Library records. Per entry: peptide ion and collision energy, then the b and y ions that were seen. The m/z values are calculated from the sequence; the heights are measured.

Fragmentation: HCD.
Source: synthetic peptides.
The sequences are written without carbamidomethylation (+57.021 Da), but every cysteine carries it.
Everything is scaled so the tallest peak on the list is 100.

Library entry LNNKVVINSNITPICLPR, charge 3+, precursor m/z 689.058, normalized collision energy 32
175.119 2 y1
228.134 11 b2
272.172 5 y2
342.177 2 b3
378.215 22 y6(2+)
385.256 2 y3
428.739 10 y7(2+)
470.272 5 b4
491.788 2 b9(2+)
542.303 4 y9(2+)
545.286 13 y4
548.809 5 b10(2+)
569.341 11 b5
605.351 2 b11(2+)
655.875 2 b12(2+)
658.370 6 y5
668.409 13 b6
755.423 100 y6
781.493 10 b7
856.471 46 y7
895.536 4 b8
969.555 7 y8
982.568 4 b9
1083.598 2 y9
1096.611 11 b10

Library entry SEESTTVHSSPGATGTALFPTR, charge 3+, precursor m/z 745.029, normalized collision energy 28
175.119 7 y1
217.082 85 b2
260.648 3 y4(2+)
346.124 20 b3
373.219 63 y3
433.157 5 b4
520.288 95 y4
523.225 3 b10(2+)
594.822 35 y12(2+)
600.262 5 b12(2+)
633.372 100 y5
635.781 11 b13(2+)
686.305 13 b14(2+)
704.409 62 y6
714.815 8 b15(2+)
734.320 3 b7
750.384 14 y15(2+)
765.339 11 b16(2+)
799.918 4 y16(2+)
800.858 9 b17(2+)
805.457 29 y7
850.442 11 y17(2+)
857.400 4 b18(2+)
862.478 71 y8
871.379 7 b8
900.966 11 y18(2+)
944.482 29 y19(2+)
958.411 6 b9
963.526 28 y9
1009.003 42 y20(2+)
1034.563 5 y10
1045.443 27 b10
1091.584 6 y11
1188.637 16 y12
1199.517 4 b12
1270.555 25 b13
1275.669 3 y13
1362.701 7 y14
1371.602 5 b14
1428.624 3 b15

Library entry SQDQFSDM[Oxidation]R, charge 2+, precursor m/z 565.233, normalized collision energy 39
175.119 27 y1
216.098 100 b2
262.610 1 y4(2+)
322.154 72 y2
331.125 36 b3
437.181 9 y3
459.183 3 b4
524.213 48 y4
606.252 1 b5
671.282 35 y5
693.284 1 b6
799.340 12 y6
914.367 22 y7

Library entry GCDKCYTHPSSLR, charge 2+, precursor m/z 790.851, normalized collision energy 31
175.119 13 y1
218.059 8 b2
288.203 3 y2
333.086 9 b3
375.235 5 y3
443.165 2 b7(2+)
461.181 5 b4
462.267 6 y4
559.320 100 y5
560.764 6 y9(2+)
621.212 16 b5
624.811 29 y10(2+)
682.325 12 y11(2+)
696.379 39 y6
762.340 5 y12(2+)
784.275 7 b6
797.426 37 y7
885.323 7 b7
960.490 37 y8
1022.382 30 b8
1119.435 1 b9
1120.520 45 y9
1206.467 2 b10
1248.615 5 y10
1363.642 6 y11
1406.583 2 b12

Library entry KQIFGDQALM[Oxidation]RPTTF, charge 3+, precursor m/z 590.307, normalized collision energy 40
166.086 100 y1
257.161 9 b2
267.134 15 y2
345.184 4 b6(2+)
370.245 27 b3
465.234 14 y4
517.313 13 b4
574.335 10 b5
621.336 21 y5
689.362 24 b6
768.371 29 y6
881.455 12 y7
888.457 22 b8
952.492 6 y8

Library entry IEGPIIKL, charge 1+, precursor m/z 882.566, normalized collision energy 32
243.134 7 b2
260.197 42 y2
300.155 16 b3
373.281 26 y3
397.208 57 b4
510.292 100 b5
583.418 16 y5
623.376 40 b6
640.439 58 y6
751.471 13 b7
769.482 23 y7

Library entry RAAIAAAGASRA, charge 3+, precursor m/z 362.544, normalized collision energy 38
202.616 2 y4(2+)
228.146 6 b2
246.156 5 y2
299.183 30 b3
333.188 24 y3
404.225 19 y4
412.267 51 b4
461.247 100 y5
483.304 70 b5
532.284 39 y6
554.341 36 b6
603.321 11 y7
674.358 2 y8

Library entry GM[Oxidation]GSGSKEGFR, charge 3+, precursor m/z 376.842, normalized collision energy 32
175.119 69 y1
205.064 8 b2
318.677 9 y5(2+)
322.187 11 y2
362.193 13 y6(2+)
379.209 96 y3
390.704 30 y7(2+)
434.220 28 y8(2+)
462.730 31 y9(2+)
508.251 100 y4
636.346 25 y5
723.378 13 y6
780.400 16 y7

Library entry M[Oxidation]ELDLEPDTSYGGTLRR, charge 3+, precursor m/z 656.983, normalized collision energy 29
175.119 8 y1
277.085 30 b2
390.169 20 b3
505.196 11 b4
505.773 48 y9(2+)
563.286 5 y10(2+)
611.812 100 y11(2+)
618.280 1 b5
676.334 32 y12(2+)
732.876 68 y13(2+)
790.389 96 y14(2+)
846.931 75 y15(2+)
911.453 14 y16(2+)
1222.617 1 y11

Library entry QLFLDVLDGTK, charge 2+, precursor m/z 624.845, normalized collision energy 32
147.113 11 y1
242.150 25 b2
248.160 6 y2
305.182 43 y3
389.218 15 b3
420.209 26 y4
430.740 1 y8(2+)
502.302 1 b4
504.274 2 y9(2+)
533.293 35 y5
632.361 43 y6
747.388 100 y7
860.472 63 y8
1007.541 89 y9
1102.578 1 b10
1120.625 7 y10

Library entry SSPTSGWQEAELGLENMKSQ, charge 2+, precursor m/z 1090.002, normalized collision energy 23
147.076 4 y1
175.071 2 b2
234.108 8 y2
362.203 23 y3
373.172 6 b4
460.204 4 b5
493.244 8 y4
517.225 5 b6
607.287 26 y5
703.305 11 b7
736.329 26 y6
831.363 8 b8
849.413 9 y7
903.920 3 y16(2+)
906.435 48 y8
960.406 14 b9
973.452 2 b18(2+)
1002.970 100 y18(2+)
1016.968 4 b19(2+)
1019.519 27 y9
1031.443 7 b10
1046.486 2 y19(2+)
1148.562 18 y10
1160.485 11 b11
1219.599 18 y11
1273.570 12 b12
1330.591 6 b13
1348.641 17 y12
1443.675 6 b14
1476.700 17 y13
1572.718 4 b15
1662.779 3 y14
1686.761 3 b16
1719.801 9 y15
1806.833 4 y16
1817.801 3 b17
1907.880 2 y17

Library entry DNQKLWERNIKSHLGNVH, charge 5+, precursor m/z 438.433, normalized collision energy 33
156.077 100 y1
226.122 2 y6(3+)
230.077 4 b2
255.145 7 y2
270.150 5 y5(2+)
338.680 9 y6(2+)
358.136 2 b3
369.188 3 y3
382.196 7 y7(2+)
425.574 4 y11(3+)
426.210 29 y4
446.243 4 y8(2+)
468.588 17 y12(3+)
502.785 1 y9(2+)
504.935 1 b12(3+)
530.615 26 y13(3+)
539.294 14 y5
550.622 1 b13(3+)
568.309 17 y14(3+)
588.316 1 b14(3+)
599.315 1 b5
611.008 6 y15(3+)
637.857 1 y11(2+)
676.353 2 y6
702.379 3 y12(2+)
763.385 3 y7
795.418 2 y13(2+)

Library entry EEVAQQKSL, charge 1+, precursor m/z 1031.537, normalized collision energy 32
259.092 60 b2
347.229 59 y3
358.161 99 b3
429.198 58 b4
475.287 74 y4
557.257 52 b5
674.383 50 y6
685.315 69 b6
900.442 100 b8

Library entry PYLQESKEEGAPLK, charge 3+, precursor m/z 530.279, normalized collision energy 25
147.113 20 y1
260.197 3 y2
261.123 33 b2
357.250 12 y3
372.200 3 y7(2+)
374.207 10 b3
436.248 6 y8(2+)
479.764 30 y9(2+)
485.308 11 y5
488.243 10 b8(2+)
502.266 13 b4
544.285 6 y10(2+)
552.764 6 b9(2+)
608.314 26 y11(2+)
614.351 11 y6
616.793 8 b11(2+)
631.309 16 b5
664.856 100 y12(2+)
718.341 6 b6
721.862 8 b13(2+)
743.393 14 y7
746.388 67 y13(2+)
871.488 3 y8
1232.579 4 b11